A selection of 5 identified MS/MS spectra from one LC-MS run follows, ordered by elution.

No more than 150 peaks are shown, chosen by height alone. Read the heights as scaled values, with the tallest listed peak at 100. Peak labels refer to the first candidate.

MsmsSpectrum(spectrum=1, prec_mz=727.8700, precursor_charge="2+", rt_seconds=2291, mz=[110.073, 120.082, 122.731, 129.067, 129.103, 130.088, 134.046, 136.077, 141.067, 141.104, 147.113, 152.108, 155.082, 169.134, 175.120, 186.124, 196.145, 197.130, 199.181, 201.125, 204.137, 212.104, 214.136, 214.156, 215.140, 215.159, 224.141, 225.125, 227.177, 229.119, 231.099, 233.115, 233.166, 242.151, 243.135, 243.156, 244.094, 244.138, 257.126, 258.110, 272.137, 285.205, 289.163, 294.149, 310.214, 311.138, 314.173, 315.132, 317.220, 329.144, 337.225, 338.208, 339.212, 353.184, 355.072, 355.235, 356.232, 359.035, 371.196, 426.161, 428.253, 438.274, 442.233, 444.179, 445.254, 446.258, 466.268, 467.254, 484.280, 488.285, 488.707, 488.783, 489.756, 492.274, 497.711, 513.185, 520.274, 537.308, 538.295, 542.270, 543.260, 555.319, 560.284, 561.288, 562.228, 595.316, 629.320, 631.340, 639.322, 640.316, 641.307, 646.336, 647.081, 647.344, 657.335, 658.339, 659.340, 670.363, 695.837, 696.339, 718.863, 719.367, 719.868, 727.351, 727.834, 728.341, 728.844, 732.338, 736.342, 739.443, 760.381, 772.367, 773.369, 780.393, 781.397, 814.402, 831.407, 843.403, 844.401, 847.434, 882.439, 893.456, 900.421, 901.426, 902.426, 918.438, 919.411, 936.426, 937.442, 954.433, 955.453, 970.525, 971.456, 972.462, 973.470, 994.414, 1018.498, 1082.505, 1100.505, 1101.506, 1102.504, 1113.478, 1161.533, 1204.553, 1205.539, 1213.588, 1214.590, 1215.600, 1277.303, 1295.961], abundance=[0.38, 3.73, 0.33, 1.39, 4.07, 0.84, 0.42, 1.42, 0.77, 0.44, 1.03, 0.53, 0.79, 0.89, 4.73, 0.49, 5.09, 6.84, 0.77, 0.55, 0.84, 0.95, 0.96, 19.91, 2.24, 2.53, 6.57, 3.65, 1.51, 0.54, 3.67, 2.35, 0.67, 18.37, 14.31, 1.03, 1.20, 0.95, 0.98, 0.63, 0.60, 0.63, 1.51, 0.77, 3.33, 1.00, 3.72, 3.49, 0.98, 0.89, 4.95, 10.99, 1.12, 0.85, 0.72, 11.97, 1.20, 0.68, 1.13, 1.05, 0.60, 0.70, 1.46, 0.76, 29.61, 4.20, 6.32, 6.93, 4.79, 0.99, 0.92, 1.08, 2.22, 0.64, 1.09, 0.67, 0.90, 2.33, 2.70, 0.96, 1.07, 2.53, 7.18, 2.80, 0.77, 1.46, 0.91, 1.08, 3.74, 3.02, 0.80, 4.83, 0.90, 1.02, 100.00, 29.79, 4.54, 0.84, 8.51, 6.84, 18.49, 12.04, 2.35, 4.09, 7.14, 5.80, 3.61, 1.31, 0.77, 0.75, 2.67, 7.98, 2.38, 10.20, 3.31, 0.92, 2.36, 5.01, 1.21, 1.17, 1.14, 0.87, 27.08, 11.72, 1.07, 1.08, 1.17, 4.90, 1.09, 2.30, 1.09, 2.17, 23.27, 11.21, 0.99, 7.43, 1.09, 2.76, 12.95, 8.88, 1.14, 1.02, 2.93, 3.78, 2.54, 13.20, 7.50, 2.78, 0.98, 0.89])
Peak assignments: y1 +R 175.120, y2 +N 289.163, y4 +GV 445.254, y5 +N(+0.98) 560.284, y6 +P 657.335, y7 +D 772.367, y8 +A 843.403, y9 +G 900.421, y10 +A 971.456, y11 +E 1100.505, y12 +L 1213.588, b2 +QL 242.151, b3 +L 355.235, b4 +E 484.280, b5 +A 555.319, y2-NH3 272.137, y5-NH3 543.260, y6-NH3 640.316, y10-NH3 954.433, b2-H2O 224.141, b2-NH3 225.125, b3-H2O 337.225, b3-NH3 338.208, b4-H2O 466.268, b4-NH3 467.254, b5-H2O 537.308, b5-NH3 538.295, b6-NH3 595.316, b8-H2O 780.393, a2 214.156, precursor-H2O^2 718.863, internal-AG 129.067, internal-LL-CO 199.181, internal-LE-CO 215.140, internal-LL 227.177, internal-LE 243.135, internal-GAD 244.094, internal-EAG 258.110, internal-LEA 314.173, internal-AGAD 315.132, internal-LEAG 371.196, a2 13C 215.159, b2 13C 243.156, internal-LE 13C 244.138, b3-NH3 13C 339.212, y4 13C 446.258, y5 13C 561.288, y6 13C 658.339, y6 13C2 659.340, precursor-H2O^2 13C 719.367, precursor-H2O^2 13C2 719.868, y7 13C 773.369, b8-H2O 13C 781.397, y8 13C 844.401, y9 13C 901.426, y9 13C2 902.426, y10 13C 972.462, y10 13C2 973.470, y11 13C 1101.506, y11 13C2 1102.504, y12 13C 1214.590, y12 13C2 1215.600
Candidate: QLLEAGADPN(+0.98)GVNR (confident)
Matched intensity: 76%
Order taken from the database: Q1-L2, G11-V12

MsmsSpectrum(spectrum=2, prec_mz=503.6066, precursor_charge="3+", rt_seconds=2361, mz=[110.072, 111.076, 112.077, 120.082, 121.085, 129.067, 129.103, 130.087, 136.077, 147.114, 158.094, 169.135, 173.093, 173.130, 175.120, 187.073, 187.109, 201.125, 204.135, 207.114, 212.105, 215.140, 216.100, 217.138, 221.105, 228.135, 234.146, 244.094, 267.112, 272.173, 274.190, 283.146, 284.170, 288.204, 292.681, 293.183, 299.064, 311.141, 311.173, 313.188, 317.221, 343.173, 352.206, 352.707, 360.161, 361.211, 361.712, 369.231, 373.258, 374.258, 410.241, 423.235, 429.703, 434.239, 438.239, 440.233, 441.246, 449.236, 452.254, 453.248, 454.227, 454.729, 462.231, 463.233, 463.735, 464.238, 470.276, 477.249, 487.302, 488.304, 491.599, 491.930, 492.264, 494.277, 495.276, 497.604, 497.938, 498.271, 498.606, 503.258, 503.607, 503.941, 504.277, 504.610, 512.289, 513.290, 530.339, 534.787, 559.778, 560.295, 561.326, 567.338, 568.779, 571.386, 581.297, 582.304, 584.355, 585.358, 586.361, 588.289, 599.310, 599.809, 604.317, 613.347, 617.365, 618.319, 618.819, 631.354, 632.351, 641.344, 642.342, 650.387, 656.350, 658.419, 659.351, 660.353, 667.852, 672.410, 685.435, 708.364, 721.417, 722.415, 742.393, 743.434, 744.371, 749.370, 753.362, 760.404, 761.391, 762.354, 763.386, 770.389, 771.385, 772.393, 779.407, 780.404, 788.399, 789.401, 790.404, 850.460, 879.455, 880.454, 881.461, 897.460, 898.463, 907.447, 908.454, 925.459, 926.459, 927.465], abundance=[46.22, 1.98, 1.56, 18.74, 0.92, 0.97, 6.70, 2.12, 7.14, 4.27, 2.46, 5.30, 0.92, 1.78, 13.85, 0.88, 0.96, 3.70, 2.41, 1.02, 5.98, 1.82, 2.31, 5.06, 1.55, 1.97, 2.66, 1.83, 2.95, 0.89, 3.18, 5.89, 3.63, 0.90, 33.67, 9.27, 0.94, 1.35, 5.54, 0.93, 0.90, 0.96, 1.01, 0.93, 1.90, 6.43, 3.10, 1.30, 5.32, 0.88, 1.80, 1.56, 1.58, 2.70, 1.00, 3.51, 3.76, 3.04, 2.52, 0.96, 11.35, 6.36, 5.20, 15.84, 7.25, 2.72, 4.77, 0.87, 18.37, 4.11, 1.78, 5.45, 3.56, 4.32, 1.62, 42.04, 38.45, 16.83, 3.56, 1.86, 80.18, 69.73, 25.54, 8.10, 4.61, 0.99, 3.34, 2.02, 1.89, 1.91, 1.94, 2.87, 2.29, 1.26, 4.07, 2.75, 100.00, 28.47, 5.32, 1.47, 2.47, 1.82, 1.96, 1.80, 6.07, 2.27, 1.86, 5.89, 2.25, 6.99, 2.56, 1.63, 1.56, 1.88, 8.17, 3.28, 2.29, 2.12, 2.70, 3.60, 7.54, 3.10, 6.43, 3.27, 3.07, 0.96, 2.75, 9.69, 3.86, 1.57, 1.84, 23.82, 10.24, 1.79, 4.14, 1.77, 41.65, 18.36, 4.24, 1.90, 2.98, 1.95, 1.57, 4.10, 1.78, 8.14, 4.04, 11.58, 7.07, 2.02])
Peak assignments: y1 +R 175.120, y2 +V 274.190, y3 +V 373.258, y4 +N 487.302, y5 +P 584.355, y5^2 292.681, y6 +H 721.417, y6^2 361.211, y7 +E 850.460, y9^2 +AF 534.787, y10^2 +E 599.310, b3 +(+42.01)-RLE 441.246, b4 +A 512.289, b5 +F 659.351, b6 +E 788.399, b7 +H 925.459, b7^2 463.233, b9^2 +PN 568.779, b10^2 +V 618.319, b11^2 +V 667.852, y1-NH3 158.094, y4-NH3 470.276, y5-NH3^2 284.170, b3-H2O 423.235, b4-H2O 494.277, b5-H2O 641.344, b6-H2O 770.389, b7-H2O 907.447, b7-H2O^2 454.227, b9-H2O^2 559.778, a6 760.404, a7 897.460, precursor-H2O^3 497.604, precursor^3 503.607, internal-PN 212.105, internal-EH 267.112, internal-PNV 311.173, internal-NVV 313.188, internal-PNVV 410.241, H immonium 110.072, F immonium 120.082, H immonium 13C 111.076, F immonium 13C 121.085, y5^2 13C 293.183, y6^2 13C 361.712, y3 13C 374.258, b7-H2O^2 13C 454.729, b7^2 13C 463.735, b7^2 13C2 464.238, y4 13C 488.304, precursor-H2O^3 13C 497.938, precursor-H2O^3 13C2 498.271, precursor-H2O^3 13C3 498.606, precursor^3 13C 503.941, precursor^3 13C2 504.277, precursor^3 13C3 504.610, b4 13C 513.290, y5 13C 585.358, y5 13C2 586.361, y10^2 13C 599.809, b10^2 13C 618.819, b5-H2O 13C 642.342, b5 13C 660.353, y6 13C 722.415, b6-H2O 13C 771.385, b6-H2O 13C2 772.393, b6 13C 789.401, b6 13C2 790.404, a7 13C 898.463, b7-H2O 13C 908.454, b7 13C 926.459, b7 13C2 927.465
Candidate: (+42.01)-RLEAFEHPNVVR (confident)
Matched intensity: 82%
Order taken from the database: R1-L2

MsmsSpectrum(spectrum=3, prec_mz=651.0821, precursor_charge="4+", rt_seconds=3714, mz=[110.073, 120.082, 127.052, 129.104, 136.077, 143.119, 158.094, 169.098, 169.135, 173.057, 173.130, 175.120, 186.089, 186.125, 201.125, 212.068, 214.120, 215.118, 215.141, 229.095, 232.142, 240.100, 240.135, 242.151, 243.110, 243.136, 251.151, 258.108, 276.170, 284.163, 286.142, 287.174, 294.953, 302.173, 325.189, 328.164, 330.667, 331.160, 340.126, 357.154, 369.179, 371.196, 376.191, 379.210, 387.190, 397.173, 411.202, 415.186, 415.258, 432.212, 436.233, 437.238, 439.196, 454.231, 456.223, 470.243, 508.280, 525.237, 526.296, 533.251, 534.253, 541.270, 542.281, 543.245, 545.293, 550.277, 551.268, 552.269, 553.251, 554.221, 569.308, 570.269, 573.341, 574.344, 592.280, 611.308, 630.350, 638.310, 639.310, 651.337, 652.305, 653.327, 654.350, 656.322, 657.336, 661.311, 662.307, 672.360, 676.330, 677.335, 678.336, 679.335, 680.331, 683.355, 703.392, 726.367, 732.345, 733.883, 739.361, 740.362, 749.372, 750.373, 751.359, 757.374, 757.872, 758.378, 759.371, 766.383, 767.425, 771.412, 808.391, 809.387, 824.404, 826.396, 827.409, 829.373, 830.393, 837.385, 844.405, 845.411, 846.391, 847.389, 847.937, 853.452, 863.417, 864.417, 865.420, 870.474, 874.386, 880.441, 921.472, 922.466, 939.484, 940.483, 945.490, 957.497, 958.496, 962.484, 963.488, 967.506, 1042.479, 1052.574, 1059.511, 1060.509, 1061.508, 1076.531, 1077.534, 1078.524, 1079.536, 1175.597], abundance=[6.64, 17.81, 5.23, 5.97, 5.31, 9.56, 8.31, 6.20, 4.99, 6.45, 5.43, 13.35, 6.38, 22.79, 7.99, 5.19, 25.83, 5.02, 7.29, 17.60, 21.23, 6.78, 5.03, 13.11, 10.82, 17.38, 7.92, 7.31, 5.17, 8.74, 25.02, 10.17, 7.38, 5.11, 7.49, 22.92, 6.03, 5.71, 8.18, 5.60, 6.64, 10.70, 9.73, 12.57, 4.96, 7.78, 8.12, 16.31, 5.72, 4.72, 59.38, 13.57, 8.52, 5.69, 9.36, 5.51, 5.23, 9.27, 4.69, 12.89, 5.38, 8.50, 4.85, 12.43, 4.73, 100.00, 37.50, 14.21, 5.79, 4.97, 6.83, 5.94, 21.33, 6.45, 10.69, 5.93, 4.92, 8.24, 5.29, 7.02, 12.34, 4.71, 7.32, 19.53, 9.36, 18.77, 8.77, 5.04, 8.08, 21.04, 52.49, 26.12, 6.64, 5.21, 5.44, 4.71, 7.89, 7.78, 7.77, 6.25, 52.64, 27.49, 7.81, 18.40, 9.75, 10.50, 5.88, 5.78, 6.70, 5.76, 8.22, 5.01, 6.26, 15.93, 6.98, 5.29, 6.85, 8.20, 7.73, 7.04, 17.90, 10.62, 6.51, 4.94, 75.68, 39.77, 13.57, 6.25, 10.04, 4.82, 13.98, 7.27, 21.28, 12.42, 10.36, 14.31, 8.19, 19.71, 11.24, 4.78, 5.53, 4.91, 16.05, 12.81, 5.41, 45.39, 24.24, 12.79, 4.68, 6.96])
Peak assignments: y1 +R 175.120, y2 +G 232.142, y3 +F 379.210, y4 +G 436.233, y5 +N 550.277, y6 +Q 678.336, y7 +A 749.372, y8 +N 863.417, y8^2 432.212, y9 +V 962.484, y10 +N 1076.531, y11 +V 1175.597, y14^2 +QNN 766.383, b2 +GD 173.057, b3 +L 286.142, b4 +E 415.186, b5 +Q 543.245, b7 +LT 757.374, b8 +S 844.405, b9 +L 957.497, y1-NH3 158.094, y2-NH3 215.118, y5-NH3 533.251, y6-NH3 661.311, y6-NH3^2 331.160, y7-NH3 732.345, y8-NH3 846.391, y10-NH3 1059.511, b4-H2O 397.173, b5-H2O 525.237, b7-H2O 739.361, b8-H2O 826.396, b9-H2O 939.484, b10-H2O 1052.574, a4 387.190, internal-SL-CO 173.130, internal-NA 186.089, internal-NV-CO 186.125, internal-SL 201.125, internal-NV 214.120, internal-LT 215.141, internal-NN 229.095, internal-EQ-H2O 240.100, internal-QL 242.151, internal-QN 243.110, internal-LE 243.136, internal-EQ 258.108, internal-LTS-H2O 284.163, internal-LTS 302.173, internal-NNV 328.164, internal-QNN 357.154, internal-LEQ 371.196, internal-LTSL 415.258, internal-QNNV 456.223, F immonium 120.082, y4 13C 437.238, y5-NH3 13C 534.253, y6 13C 679.335, b7-H2O 13C 740.362, y7 13C 750.373, b7 13C 758.378, b8 13C 845.411, y8-NH3 13C 847.389, y8 13C 864.417, y8 13C2 865.420, b9-H2O 13C 940.483, b9 13C 958.496, y9 13C 963.488, y10-NH3 13C 1060.509, y10-NH3 13C2 1061.508, y10 13C 1077.534
Candidate: GDLEQLTSLLQNNVNVNAQNGFGR (confident)
Matched intensity: 66%
Order taken from the database: G1-D2, L6-T7, Q11-N13

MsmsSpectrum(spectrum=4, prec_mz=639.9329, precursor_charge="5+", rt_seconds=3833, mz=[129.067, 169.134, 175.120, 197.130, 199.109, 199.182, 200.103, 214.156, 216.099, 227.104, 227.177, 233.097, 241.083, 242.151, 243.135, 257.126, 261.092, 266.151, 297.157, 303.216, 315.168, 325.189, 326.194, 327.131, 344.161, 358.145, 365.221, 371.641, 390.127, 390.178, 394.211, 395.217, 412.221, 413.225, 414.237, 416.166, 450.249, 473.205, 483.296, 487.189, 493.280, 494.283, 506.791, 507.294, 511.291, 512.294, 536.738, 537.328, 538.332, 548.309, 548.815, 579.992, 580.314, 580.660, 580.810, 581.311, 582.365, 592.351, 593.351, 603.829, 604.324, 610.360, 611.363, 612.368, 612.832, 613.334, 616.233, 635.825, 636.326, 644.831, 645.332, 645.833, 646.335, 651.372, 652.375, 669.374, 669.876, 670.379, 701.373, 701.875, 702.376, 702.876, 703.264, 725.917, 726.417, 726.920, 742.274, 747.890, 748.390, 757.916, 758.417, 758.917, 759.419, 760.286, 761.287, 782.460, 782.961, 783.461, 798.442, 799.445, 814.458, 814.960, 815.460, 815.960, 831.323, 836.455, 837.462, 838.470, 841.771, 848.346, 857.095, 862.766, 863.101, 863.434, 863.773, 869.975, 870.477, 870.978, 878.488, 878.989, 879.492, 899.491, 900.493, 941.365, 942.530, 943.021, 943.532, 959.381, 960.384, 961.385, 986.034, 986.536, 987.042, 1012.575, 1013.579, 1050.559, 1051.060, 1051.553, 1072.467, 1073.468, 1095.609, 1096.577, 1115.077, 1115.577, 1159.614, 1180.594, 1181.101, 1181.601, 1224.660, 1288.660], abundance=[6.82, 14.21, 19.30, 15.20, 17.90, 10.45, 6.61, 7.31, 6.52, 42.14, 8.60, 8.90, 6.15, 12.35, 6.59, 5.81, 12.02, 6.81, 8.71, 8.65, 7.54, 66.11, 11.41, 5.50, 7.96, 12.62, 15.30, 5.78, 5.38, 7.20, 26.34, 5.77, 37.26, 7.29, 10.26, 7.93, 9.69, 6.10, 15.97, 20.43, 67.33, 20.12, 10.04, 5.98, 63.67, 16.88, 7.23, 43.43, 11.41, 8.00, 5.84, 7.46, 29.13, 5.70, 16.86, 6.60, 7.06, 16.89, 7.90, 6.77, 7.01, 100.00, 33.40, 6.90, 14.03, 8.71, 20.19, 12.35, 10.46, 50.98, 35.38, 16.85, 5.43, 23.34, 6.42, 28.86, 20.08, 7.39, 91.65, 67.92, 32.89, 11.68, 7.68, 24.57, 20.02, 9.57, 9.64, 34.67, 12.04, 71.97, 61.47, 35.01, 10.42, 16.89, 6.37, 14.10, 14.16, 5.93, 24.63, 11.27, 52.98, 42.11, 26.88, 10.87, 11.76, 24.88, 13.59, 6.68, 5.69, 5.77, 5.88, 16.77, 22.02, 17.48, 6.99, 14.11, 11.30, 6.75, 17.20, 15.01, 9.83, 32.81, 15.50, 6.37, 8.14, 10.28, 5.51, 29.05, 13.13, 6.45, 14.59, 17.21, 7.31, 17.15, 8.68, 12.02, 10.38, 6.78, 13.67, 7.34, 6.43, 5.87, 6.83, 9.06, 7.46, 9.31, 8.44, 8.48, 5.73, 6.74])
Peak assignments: y1 +R 175.120, y2 +K 303.216, y4 +PH 537.328, y5 +N 651.372, y6 +F 798.442, y7 +T 899.491, y7^2 450.249, y8 +L 1012.575, y8^2 506.791, y9 +M(+15.99) 1159.614, y9^2 580.314, y10 +E 1288.660, y10^2 644.831, y11^2 +L 701.373, y12^2 +L 757.916, y13^2 +L 814.458, y14^2 +Q 878.488, y17^2 +SGA 986.034, y18^2 +E 1050.559, y19^2 +E 1115.077, y20^2 +M 1180.594, y22^3 +PE 862.766, b2 +PV 197.130, b3 +Q 325.189, b4 +S 412.221, b5 +V 511.291, b6 +V 610.360, b8 +PE 836.455, y9-CH4SO 1095.609, y9-CH4SO^2 548.309, y10-CH4SO 1224.660, y10-CH4SO^2 612.832, y10-H2O^2 635.825, y11-CH4SO^2 669.374, y12-CH4SO^2 725.917, y13-CH4SO^2 782.460, y14-NH3^2 869.975, b4-H2O 394.211, b5-H2O 493.280, b6-H2O 592.351, a2 169.134, a5 483.296, a6 582.365, internal-GA 129.067, internal-PE-CO 199.109, internal-LL-CO 199.182, internal-AQ 200.103, internal-QL-CO 214.156, internal-QS 216.099, internal-PE 227.104, internal-LL 227.177, internal-EM-CO 233.097, internal-QL 242.151, internal-LE 243.135, internal-GAQ 257.126, internal-EM 261.092, internal-VQS-H2O 297.157, internal-VQS 315.168, internal-SGAQ 344.161, internal-PEM 358.145, internal-VQSV 414.237, internal-PEME 487.189, internal-PEMEE 616.233, internal-PEMEES 703.264, b3 13C 326.194, b4-H2O 13C 395.217, b4 13C 413.225, b5-H2O 13C 494.283, y8^2 13C 507.294, b5 13C 512.294, y4 13C 538.332, y9-CH4SO^2 13C 548.815, y9^2 13C 580.810, y9^2 13C2 581.311, b6-H2O 13C 593.351, b6 13C 611.363, b6 13C2 612.368, y10-CH4SO^2 13C 613.334, y10-H2O^2 13C 636.326, y10^2 13C 645.332, y10^2 13C2 645.833, y10^2 13C3 646.335, y5 13C 652.375, y11-CH4SO^2 13C 669.876, y11-CH4SO^2 13C2 670.379, y11^2 13C 701.875, y11^2 13C2 702.376, y11^2 13C3 702.876, y12-CH4SO^2 13C 726.417, y12-CH4SO^2 13C2 726.920, y12^2 13C 758.417, y12^2 13C2 758.917, y12^2 13C3 759.419, y13-CH4SO^2 13C 782.961, y13-CH4SO^2 13C2 783.461, y6 13C 799.445, y13^2 13C 814.960, y13^2 13C2 815.460, y13^2 13C3 815.960, b8 13C 837.462, b8 13C2 838.470, y22^3 13C 863.101, y22^3 13C2 863.434, y22^3 13C3 863.773, y14-NH3^2 13C 870.477, y14-NH3^2 13C2 870.978, y14^2 13C 878.989, y14^2 13C2 879.492, y7 13C 900.493, y17^2 13C 986.536, y17^2 13C2 987.042, y8 13C 1013.579, y18^2 13C 1051.060, y18^2 13C2 1051.553, y19^2 13C 1115.577, y20^2 13C 1181.101, y20^2 13C2 1181.601
Candidate: PVQSVVPEMEESGAQLLLEM(+15.99)LTFNPHKR (confident)
Matched intensity: 88%
Order taken from the database: P1-V2, P7-E8, S12-A14, P25-H26

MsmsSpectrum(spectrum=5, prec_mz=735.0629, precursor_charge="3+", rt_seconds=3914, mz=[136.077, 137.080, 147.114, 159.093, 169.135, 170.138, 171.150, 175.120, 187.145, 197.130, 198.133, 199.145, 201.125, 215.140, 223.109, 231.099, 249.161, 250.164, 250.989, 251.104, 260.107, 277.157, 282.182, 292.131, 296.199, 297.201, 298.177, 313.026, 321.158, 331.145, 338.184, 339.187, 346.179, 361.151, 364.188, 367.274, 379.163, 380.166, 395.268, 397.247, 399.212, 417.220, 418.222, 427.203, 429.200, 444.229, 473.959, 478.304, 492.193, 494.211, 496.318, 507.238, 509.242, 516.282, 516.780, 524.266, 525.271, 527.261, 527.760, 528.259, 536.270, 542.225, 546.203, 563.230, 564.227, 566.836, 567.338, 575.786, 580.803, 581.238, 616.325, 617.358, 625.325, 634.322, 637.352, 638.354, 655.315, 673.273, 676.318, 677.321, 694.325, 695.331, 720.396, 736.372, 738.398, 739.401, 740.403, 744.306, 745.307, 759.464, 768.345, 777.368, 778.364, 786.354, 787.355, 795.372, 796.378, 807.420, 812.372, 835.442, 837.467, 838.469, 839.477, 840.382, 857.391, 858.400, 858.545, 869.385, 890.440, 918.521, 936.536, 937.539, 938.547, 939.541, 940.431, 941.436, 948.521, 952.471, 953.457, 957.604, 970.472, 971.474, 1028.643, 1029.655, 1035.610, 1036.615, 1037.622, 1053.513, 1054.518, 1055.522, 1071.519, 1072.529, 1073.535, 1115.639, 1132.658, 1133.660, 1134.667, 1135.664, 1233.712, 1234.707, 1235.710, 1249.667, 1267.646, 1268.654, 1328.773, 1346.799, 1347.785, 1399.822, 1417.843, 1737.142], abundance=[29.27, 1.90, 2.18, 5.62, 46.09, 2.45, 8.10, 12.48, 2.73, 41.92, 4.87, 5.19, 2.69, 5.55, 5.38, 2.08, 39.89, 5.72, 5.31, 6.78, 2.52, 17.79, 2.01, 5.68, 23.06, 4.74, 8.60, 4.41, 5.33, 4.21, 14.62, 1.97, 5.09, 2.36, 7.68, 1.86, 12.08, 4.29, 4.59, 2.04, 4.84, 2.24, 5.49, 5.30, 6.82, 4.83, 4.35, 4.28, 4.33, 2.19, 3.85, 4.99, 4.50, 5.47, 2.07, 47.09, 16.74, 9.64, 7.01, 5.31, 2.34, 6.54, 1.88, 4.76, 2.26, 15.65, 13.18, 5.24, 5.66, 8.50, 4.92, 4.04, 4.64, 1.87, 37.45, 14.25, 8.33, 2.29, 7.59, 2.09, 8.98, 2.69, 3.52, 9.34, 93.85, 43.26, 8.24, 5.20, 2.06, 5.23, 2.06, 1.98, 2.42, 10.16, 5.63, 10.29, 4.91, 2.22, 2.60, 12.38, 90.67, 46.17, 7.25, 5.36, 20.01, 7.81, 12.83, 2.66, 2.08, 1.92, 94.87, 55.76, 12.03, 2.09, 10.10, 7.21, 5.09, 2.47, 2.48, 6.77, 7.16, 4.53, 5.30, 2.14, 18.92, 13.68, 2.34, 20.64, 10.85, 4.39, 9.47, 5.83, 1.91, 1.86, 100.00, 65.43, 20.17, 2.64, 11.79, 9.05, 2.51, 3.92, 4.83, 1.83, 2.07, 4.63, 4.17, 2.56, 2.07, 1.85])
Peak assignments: y1 +R 175.120, y2 +Y 338.184, y3 +W 524.266, y4 +L 637.352, y5 +T 738.398, y6 +V 837.467, y7 +V 936.536, y8 +V 1035.610, y9 +P 1132.658, y9^2 566.836, y10 +T 1233.712, y10^2 617.358, y11 +L 1346.799, y12 +A 1417.843, b2 +IY 277.157, b3 +S 364.188, b5 +YQ 655.315, b6 +M 786.354, b7 +A 857.391, b8 +L 970.472, b9 +T 1071.519, b11 +PV 1267.646, y2-NH3 321.158, y3-NH3 507.238, y5-H2O 720.396, y7-H2O 918.521, y9-NH3 1115.639, y11-H2O 1328.773, y12-H2O 1399.822, b3-H2O 346.179, b4-H2O 509.242, b6-H2O 768.345, b8-H2O 952.471, b8-NH3 953.457, b9-H2O 1053.513, a2 249.161, internal-PV-CO 169.135, internal-VV-CO 171.150, internal-LT-CO 187.145, internal-PV 197.130, internal-VV 199.145, internal-VT 201.125, internal-LT 215.140, internal-YS-CO 223.109, internal-YS 251.104, internal-QM 260.107, internal-YQ 292.131, internal-PVV 296.199, internal-TPV 298.177, internal-QMA 331.145, internal-SYQ-H2O 361.151, internal-SYQ 379.163, internal-PVVV 395.268, internal-TPVV 397.247, internal-MALT 417.220, internal-QMAL 444.229, internal-YQMA 494.211, internal-PVVVT 496.318, internal-YSYQ 542.225, Y immonium 136.077, W immonium 159.093, Y immonium 13C 137.080, internal-PV-CO 13C 170.138, internal-PV 13C 198.133, a2 13C 250.164, internal-PVV 13C 297.201, y2 13C 339.187, internal-SYQ 13C 380.166, y3 13C 525.271, y9^2 13C 567.338, y4 13C 638.354, y5 13C 739.401, y5 13C2 740.403, b6 13C 787.355, y6 13C 838.469, y6 13C2 839.477, b7 13C 858.400, y7 13C 937.539, y7 13C2 938.547, b8 13C 971.474, y8 13C 1036.615, y8 13C2 1037.622, b9-H2O 13C 1054.518, b9-H2O 13C2 1055.522, b9 13C 1072.529, b9 13C2 1073.535, y9 13C 1133.660, y9 13C2 1134.667, y9 13C3 1135.664, y10 13C 1234.707, y10 13C2 1235.710, b11 13C 1268.654
Candidate: IYSYQMALTPVVVTLWYR (confident)
Matched intensity: 83%
Order taken from the database: I1-Y2, Y4-Q5

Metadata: Species: Homo sapiens. Proteolytic enzyme: trypsin. Fragmentation by HCD.